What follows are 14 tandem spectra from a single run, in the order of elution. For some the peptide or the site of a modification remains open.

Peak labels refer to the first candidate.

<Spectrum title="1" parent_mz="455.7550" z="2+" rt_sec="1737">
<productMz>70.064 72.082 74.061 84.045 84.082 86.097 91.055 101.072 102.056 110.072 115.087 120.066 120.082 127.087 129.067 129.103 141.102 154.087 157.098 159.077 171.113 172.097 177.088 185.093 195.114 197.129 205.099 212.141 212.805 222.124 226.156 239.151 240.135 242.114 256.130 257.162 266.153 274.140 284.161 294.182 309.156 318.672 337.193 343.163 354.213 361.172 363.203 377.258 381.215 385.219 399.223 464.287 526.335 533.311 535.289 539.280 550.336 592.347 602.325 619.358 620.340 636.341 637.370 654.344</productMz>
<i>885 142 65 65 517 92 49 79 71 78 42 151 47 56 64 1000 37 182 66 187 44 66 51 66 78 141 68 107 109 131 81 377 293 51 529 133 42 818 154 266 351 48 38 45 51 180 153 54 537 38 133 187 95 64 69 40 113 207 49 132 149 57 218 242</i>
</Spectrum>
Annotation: 120.066: y1 +T, 177.088: y2 +G, 274.140: y3 +P, 361.172: y4 +S, 654.344: y7 +PPV, 257.162: b2 +KQ, 354.213: b3 +P, 550.336: b5 +PV, 637.370: b6 +S, 102.056: y1-H2O, 159.077: y2-H2O, 256.130: y3-H2O, 343.163: y4-H2O, 539.280: y6-H2O, 636.341: y7-H2O, 239.151: b2-H2O, 240.135: b2-NH3, 337.193: b3-NH3, 533.311: b5-NH3, 619.358: b6-H2O, 620.340: b6-NH3, 157.098: SP-CO internal, 185.093: SP internal, 195.114: PP internal, 197.129: PV internal, 242.114: SPG internal, 266.153: PVS-H2O internal, 284.161: PVS internal, 294.182: PPV internal, 381.215: PPVS internal, 535.289: PPVSPG internal, 70.064: immonium P, 72.082: immonium V, 74.061: immonium T, 84.045: immonium Q-NH3, 84.082: immonium K-NH3, 101.072: immonium Q
Peptide candidates: {"KQPPVSPGT": "very high"}
Mods: none
Matched intensity: 67%
Protein: High mobility group protein HMG-I/HMG-Y (HMGA1, P17096)
Residues: 31-39
Neutral mass: 909.495 Da

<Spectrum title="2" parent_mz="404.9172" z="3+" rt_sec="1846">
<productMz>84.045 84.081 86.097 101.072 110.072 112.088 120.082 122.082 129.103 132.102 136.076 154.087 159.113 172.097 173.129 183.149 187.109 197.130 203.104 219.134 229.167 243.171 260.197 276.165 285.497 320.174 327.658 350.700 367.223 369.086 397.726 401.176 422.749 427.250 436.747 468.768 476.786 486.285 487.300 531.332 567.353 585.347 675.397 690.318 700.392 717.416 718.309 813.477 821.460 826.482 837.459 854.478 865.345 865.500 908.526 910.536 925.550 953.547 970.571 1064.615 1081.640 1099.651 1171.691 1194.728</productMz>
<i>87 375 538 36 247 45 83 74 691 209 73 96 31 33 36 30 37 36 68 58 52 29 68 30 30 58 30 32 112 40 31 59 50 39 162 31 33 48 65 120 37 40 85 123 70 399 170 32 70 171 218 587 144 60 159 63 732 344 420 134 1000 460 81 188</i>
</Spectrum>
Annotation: 132.102: y1 +L, 260.197: y2 +K, 320.174: b2 +RY, 717.416: b5 +LQR, 854.478: b6 +H, 953.547: b7 +V, 1081.640: b8 +K, 243.171: y2-NH3, 700.392: b5-NH3, 350.700: b5-NH3++, 837.459: b6-NH3, 468.768: b7-NH3++, 1064.615: b8-NH3, 826.482: a6, 925.550: a7, 84.045: immonium Q-NH3, 84.081: immonium K-NH3, 86.097: immonium L/I, 101.072: immonium Q, 110.072: immonium H, 112.088: immonium R-NH3, 136.076: immonium Y
Peptide candidates: {"RYLQRHVKL": "very high"}
Mods: none
Matched intensity: 56%
Protein: Zinc finger protein 276 (ZNF276, Q8N554)
Residues: 480-488
Neutral mass: 1211.730 Da

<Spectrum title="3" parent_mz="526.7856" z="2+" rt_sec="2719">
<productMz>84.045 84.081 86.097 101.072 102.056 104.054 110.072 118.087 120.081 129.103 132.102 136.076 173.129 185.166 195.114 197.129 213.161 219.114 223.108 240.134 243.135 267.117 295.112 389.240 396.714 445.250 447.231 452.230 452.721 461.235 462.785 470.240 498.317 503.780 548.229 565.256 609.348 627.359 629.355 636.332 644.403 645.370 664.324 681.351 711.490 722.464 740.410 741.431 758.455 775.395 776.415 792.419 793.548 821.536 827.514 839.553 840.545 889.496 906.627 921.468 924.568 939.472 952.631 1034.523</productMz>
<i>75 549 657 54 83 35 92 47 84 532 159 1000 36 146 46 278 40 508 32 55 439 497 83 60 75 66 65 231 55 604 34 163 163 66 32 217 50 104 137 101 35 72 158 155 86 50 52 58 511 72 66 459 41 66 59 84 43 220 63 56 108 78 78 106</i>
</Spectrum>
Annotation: 132.102: y1 +I, 389.240: y3 +KE, 758.455: y6 +NRV, 889.496: y7 +M, 445.250: y7++, 295.112: b2 +YM, 565.256: b4 +NR, 664.324: b5 +V, 792.419: b6 +K, 396.714: b6++, 921.468: b7 +E, 461.235: b7++, 243.135: y2-H2O, 741.431: y6-NH3, 548.229: b4-NH3, 775.395: b6-NH3, 452.230: b7-H2O++, 452.721: b7-NH3++, 267.117: a2, 636.332: a5, 498.317: NRVK internal, 84.045: immonium E-H2O, 84.081: immonium K-NH3, 86.097: immonium L/I, 102.056: immonium E, 104.054: immonium M, 136.076: immonium Y
Peptide candidates: {"YMNRVKEI": "very high"}
Mods: none
Matched intensity: 64%
Protein: Nuclear nucleic acid-binding protein C1D (C1D, Q13901)
Residues: 93-100
Neutral mass: 1051.557 Da

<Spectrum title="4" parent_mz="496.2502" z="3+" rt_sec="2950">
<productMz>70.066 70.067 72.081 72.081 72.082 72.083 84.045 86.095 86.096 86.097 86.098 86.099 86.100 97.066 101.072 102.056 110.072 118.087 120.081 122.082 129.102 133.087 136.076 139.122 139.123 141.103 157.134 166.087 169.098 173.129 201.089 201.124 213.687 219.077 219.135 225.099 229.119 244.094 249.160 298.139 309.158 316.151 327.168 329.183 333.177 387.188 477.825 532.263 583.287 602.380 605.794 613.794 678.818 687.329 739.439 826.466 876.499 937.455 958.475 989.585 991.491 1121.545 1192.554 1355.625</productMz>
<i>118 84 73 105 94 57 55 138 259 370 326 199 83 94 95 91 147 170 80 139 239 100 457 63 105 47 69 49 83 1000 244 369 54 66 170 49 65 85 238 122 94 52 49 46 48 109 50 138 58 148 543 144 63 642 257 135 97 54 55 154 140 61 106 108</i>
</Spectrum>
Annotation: 166.087: y1 +F, 583.287: y5, 605.794: y10++, 687.329: y11++ +Y, 991.491: b8, 678.818: y11-NH3++, 249.160: a2, 84.045: immonium E-H2O, 86.096: immonium L/I, 102.056: immonium E, 120.081: immonium F, 136.076: immonium Y
Peptide candidates: {"IYLRDENSSRSF": "high"}
Mods: none
Matched intensity: 27%
Protein: Beta-secretase 2 (BACE2, Q9Y5Z0)
Residues: 360-371
Neutral mass: 1485.729 Da

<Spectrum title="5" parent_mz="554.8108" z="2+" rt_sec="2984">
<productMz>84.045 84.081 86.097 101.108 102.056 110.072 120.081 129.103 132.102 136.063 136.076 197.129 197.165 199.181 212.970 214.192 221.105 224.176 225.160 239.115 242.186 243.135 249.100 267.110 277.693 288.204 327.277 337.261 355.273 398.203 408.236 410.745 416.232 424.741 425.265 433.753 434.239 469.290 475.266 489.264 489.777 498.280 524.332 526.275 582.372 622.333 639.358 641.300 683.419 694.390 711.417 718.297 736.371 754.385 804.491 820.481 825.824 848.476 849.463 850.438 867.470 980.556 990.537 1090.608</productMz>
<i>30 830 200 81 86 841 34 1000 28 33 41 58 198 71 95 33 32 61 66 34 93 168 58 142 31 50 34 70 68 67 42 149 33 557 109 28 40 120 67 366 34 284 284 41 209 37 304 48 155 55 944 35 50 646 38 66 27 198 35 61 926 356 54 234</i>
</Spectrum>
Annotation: 132.102: y1 +L, 398.203: y3 +HE, 469.290: b4, 582.372: b5 +I, 711.417: b6 +E, 848.476: b7 +H, 424.741: b7++, 489.264: b8++ +E, 243.135: y2-H2O, 694.390: b6-NH3, 416.232: b7-NH3++, 683.419: a6, 820.481: a7, 84.045: immonium E-H2O, 86.097: immonium L/I, 102.056: immonium E, 110.072: immonium H
Peptide candidates: {"RLQAIEHEL": "very high"}
Mods: none
Matched intensity: 37%
Protein: Glutaminyl-peptide cyclotransferase (QPCT, Q16769)
Residues: 270-278
Neutral mass: 1107.607 Da
Probably co-isolated: KLIDDVHRL, 2+, precursor 554.83. Ions: 242.186: b2, 288.204: y2, 355.273: b3, 425.265: y3, 524.332: y4, 639.358: y5, 754.385: y6, 867.470: y7, 980.556: y8

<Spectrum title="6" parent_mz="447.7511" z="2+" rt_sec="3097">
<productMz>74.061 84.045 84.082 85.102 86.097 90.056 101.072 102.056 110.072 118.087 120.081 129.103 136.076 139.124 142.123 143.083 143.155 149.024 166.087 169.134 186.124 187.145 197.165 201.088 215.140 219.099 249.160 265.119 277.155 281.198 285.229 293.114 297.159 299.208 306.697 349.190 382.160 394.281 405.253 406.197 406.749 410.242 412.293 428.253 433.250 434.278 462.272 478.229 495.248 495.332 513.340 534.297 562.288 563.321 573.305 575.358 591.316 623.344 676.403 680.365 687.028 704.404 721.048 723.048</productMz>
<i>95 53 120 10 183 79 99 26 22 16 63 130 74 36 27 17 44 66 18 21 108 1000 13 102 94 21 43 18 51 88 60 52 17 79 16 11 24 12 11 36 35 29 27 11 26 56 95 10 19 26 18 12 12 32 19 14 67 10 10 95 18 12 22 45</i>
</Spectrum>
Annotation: 90.056: y1 +A, 219.099: y2 +E, 382.160: y3 +Y, 495.248: y4 +L, 623.344: y5 +K, 680.365: y6 +G, 215.140: b2 +TL, 513.340: b5 +GKL, 676.403: b6 +Y, 201.088: y2-H2O, 495.332: b5-H2O, 74.061: a1, 187.145: a2, 186.124: GK internal, 249.160: LY-CO internal, 265.119: YE-CO internal, 277.155: LY internal, 293.114: YE internal, 299.208: LGK internal, 405.253: KLY internal, 406.197: LYE internal, 412.293: LGKL internal, 462.272: GKLY internal, 534.297: KLYE internal, 84.045: immonium E-H2O, 84.082: immonium K-NH3, 86.097: immonium L/I, 102.056: immonium E, 136.076: immonium Y
Peptide candidates: {"TLGKLYEA": "very high"}
Mods: none
Matched intensity: 68%
Protein: Cell division control protein 6 homolog (CDC6, Q99741)
Residues: 481-488
Neutral mass: 893.488 Da

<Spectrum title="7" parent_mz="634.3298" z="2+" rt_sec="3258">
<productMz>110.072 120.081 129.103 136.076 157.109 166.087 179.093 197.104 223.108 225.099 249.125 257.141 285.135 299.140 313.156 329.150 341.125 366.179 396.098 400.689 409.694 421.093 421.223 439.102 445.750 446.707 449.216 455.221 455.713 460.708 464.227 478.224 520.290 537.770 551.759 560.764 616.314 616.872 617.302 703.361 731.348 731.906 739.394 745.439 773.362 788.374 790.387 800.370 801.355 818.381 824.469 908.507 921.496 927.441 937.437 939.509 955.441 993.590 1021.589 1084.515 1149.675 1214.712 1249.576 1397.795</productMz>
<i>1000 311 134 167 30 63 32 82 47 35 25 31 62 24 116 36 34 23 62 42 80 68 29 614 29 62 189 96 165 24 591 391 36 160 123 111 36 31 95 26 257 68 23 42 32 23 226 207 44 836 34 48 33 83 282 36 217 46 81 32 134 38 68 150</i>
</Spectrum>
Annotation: 166.087: y1 +F, 329.150: y2 +Y, 739.394: b5, 939.509: b7 +LS, 921.496: b7-H2O, 299.140: a2, 120.081: immonium F, 136.076: immonium Y
Peptide candidates: {"YYRKQLSYF": "high"}
Mods: none
Matched intensity: 8%
Protein: Tight junction protein 1 (TJP1, Q07157)
Residues: 1354-1362
Neutral mass: 1266.645 Da
Probably co-isolated: RYEPANSHFF, 2+, precursor 634.30. Ions: 313.156: y2, 449.216: b3, 617.302: b5, 731.348: b6, 818.381: b7, 955.441: b8

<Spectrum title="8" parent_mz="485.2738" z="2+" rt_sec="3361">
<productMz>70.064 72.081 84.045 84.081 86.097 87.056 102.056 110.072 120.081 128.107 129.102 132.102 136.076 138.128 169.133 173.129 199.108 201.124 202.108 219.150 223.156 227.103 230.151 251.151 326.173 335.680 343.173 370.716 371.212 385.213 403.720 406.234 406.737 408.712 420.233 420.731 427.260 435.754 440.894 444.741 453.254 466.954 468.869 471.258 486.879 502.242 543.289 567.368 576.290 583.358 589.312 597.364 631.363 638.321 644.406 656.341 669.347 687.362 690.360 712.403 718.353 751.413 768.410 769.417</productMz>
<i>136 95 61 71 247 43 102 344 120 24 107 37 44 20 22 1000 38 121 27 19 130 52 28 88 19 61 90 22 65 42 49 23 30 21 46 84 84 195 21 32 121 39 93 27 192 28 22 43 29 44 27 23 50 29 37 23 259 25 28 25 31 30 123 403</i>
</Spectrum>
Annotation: 132.102: y1 +L, 427.260: y4 +PPT, 583.358: y5 +R, 712.403: y6 +E, 769.417: y7 +G, 385.213: y7++, 201.124: b2 +SL, 543.289: b5 +GER, 751.413: y7-H2O, 173.129: a2, 230.151: a3, 343.173: GER internal, 70.064: immonium P, 84.045: immonium E-H2O, 86.097: immonium L/I, 102.056: immonium E
Peptide candidates: {"SLGERPPTL": "very high"}
Mods: none
Matched intensity: 44%
Protein: FYVE, RhoGEF and PH domain-containing protein 5 (FGD5, Q6ZNL6)
Residues: 1231-1239
Neutral mass: 968.533 Da

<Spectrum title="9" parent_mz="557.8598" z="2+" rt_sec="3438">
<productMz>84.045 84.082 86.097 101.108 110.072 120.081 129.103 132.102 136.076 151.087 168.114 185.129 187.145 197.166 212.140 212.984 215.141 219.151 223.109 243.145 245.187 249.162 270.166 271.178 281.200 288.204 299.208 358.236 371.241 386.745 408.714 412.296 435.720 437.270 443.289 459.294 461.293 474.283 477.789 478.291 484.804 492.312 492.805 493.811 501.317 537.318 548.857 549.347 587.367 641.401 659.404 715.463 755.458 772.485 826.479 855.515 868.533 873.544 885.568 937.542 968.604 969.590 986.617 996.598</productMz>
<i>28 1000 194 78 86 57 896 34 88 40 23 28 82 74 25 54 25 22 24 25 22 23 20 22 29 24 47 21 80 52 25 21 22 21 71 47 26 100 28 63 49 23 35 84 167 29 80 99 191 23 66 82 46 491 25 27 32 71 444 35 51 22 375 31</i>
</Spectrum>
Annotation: 132.102: y1 +L, 288.204: y2 +R, 474.283: y3 +W, 587.367: y4 +L, 715.463: y5 +K, 358.236: y5++, 772.485: y6 +G, 386.745: y6++, 885.568: y7 +L, 443.289: y7++, 986.617: y8 +T, 493.811: y8++, 492.312: b8++, 271.178: y2-NH3, 755.458: y6-NH3, 968.604: y8-H2O, 969.590: y8-NH3, 484.804: y8-H2O++, 212.140: b2-H2O, 101.108: a1, 548.857: precursor-H2O++, 549.347: precursor-NH3++, 187.145: TL-CO internal, 215.141: TL internal, 299.208: LGK internal, 412.296: LGKL internal, 84.082: immonium K-NH3, 86.097: immonium L/I
Peptide candidates: {"KTLGKLWRL": "very high"}
Mods: none
Matched intensity: 62%
Neutral mass: 1113.705 Da

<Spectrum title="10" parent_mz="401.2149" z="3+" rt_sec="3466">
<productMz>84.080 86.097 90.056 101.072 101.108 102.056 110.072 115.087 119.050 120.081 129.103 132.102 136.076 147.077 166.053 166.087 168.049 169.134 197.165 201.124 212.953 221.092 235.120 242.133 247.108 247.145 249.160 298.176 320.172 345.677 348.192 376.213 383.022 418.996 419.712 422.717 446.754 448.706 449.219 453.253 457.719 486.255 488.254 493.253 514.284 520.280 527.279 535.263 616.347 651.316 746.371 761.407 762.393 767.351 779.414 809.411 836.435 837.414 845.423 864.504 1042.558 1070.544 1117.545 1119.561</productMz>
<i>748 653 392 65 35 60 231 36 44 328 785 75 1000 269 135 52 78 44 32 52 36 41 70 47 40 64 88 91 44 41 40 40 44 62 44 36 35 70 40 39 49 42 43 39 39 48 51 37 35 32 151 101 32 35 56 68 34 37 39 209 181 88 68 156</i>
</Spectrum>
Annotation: 90.056: y1 +A, 147.077: y2 +G, 488.254: b4, 616.347: b5 +K, 779.414: b6 +Y, 446.754: b7++ +I, 242.133: b2-H2O, 761.407: b6-H2O, 762.393: b6-NH3, 101.108: a1, 520.280: LDKY internal, 84.080: immonium K-NH3, 86.097: immonium L/I, 136.076: immonium Y
Peptide candidates: {"KMLDKYIYGA": "very high"}
Mods: none
Matched intensity: 45%
Protein: Ras-related protein Rab-28 (RAB28, P51157)
Residues: 77-86
Neutral mass: 1200.623 Da

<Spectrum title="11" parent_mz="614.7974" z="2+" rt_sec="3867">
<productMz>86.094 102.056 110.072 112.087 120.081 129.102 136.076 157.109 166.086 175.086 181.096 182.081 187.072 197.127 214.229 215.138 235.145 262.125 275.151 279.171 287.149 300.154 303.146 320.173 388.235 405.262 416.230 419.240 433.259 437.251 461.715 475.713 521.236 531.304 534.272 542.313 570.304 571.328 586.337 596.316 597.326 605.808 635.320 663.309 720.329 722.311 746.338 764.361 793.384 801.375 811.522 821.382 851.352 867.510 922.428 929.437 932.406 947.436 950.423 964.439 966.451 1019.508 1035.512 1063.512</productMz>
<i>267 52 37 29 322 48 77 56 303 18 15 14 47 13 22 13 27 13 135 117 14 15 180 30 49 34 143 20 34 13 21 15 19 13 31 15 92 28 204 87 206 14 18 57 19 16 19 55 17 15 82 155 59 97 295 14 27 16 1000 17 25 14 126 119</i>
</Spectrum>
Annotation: 166.086: y1 +F, 279.171: y2 +L, 966.451: y8, 419.240: b3 +VYR, 534.272: b4 +D, 663.309: b5 +E, 764.361: b6 +T, 821.382: b7 +G, 950.423: b8 +E, 475.713: b8++, 1063.512: b9 +L, 746.338: b6-H2O, 932.406: b8-H2O, 235.145: a2, 635.320: a5, 793.384: a7, 922.428: a8, 1035.512: a9, 187.072: GE internal, 300.154: GEL internal, 320.173: YR internal, 86.094: immonium L/I, 102.056: immonium E, 112.087: immonium R-NH3, 120.081: immonium F, 136.076: immonium Y
Peptide candidates: {"VYRDETGELF": "very high"}
Mods: none
Matched intensity: 63%
Protein: EF-hand calcium-binding domain-containing protein 7 (EFCAB7, A8K855)
Residues: 390-399
Neutral mass: 1227.580 Da

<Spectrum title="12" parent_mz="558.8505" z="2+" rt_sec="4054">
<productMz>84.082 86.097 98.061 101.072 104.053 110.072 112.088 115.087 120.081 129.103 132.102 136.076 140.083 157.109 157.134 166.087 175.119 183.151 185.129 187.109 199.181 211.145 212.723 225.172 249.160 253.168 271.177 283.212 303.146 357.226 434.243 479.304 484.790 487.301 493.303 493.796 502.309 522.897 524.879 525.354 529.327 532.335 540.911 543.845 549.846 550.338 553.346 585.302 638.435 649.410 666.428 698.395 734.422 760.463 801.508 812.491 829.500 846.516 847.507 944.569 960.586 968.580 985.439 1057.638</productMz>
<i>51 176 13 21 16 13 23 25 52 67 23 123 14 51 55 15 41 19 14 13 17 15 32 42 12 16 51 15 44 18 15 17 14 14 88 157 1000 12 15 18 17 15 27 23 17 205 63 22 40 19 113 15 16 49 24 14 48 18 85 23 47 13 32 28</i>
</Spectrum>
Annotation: nothing assigned
Peptide candidates: unknown
Neutral mass: 1115.686 Da

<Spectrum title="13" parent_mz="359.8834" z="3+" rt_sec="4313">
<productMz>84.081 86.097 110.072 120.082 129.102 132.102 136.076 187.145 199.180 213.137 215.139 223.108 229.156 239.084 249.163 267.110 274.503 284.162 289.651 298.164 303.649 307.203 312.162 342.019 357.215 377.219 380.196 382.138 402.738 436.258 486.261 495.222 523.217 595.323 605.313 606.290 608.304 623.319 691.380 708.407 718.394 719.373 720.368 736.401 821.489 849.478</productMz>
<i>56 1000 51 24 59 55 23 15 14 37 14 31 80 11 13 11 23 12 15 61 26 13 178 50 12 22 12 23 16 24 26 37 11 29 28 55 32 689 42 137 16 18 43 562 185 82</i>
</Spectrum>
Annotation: 132.102: y1 +L, 229.156: y2 +P, 357.215: b3 +KLD, 486.261: b4 +E, 623.319: b5 +H, 312.162: b5++, 736.401: b6 +I, 849.478: b7 +I, 605.313: b5-H2O, 606.290: b5-NH3, 303.649: b5-NH3++, 718.394: b6-H2O, 719.373: b6-NH3, 595.323: a5, 708.407: a6, 821.489: a7, 267.110: EH internal, 380.196: EHI internal, 382.138: DEH internal, 495.222: LDEH internal, 84.081: immonium K-NH3, 86.097: immonium L/I, 110.072: immonium H
Peptide candidates: {"KLDEHIIPL": "very high"}
Mods: none
Matched intensity: 85%
Protein: Tubulin polyglutamylase complex subunit 2 (TPGS2, Q68CL5)
Residues: 82-90
Neutral mass: 1076.628 Da

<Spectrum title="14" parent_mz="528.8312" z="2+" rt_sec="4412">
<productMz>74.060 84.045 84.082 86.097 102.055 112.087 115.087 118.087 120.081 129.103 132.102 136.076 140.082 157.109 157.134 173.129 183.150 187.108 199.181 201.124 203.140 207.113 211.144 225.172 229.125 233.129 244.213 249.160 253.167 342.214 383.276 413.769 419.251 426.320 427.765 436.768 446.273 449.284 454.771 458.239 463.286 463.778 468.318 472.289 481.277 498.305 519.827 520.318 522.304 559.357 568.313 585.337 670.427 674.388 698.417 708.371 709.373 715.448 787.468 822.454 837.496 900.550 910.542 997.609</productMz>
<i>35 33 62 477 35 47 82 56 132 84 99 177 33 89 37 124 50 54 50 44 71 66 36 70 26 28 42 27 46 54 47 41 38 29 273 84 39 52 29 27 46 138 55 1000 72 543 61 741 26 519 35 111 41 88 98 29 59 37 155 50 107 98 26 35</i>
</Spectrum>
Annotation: 132.102: y1 +L, 203.140: y2 +A, 559.357: y5 +SLR, 674.388: y6 +D, 787.468: y7 +L, 900.550: y8 +L, 383.276: b3 +RLL, 498.305: b4 +D, 585.337: b5 +S, 698.417: b6 +L, 427.765: b7++ +R, 463.286: b8++ +A, 342.214: y3-NH3, 253.167: b2-NH3, 481.277: b4-NH3, 568.313: b5-NH3, 837.496: b7-NH3, 419.251: b7-NH3++, 454.771: b8-NH3++, 670.427: a6, 519.827: precursor-H2O++, 520.318: precursor-NH3++, 173.129: SL-CO internal, 201.124: SL internal, 86.097: immonium L/I, 112.087: immonium R-NH3
Peptide candidates: {"RLLDSLRAL": "very high"}
Mods: none
Matched intensity: 57%
Protein: Leucine-rich repeat-containing protein 41 (LRRC41, Q15345)
Residues: 506-514
Neutral mass: 1055.648 Da

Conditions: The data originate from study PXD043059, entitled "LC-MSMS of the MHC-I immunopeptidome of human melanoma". This sample is of Homo sapiens origin. Sample details: extract: MHC class I immunoprecipitated peptides. Enzyme: none (no digestion step). Tandem mass spectra were obtained on orbitrap.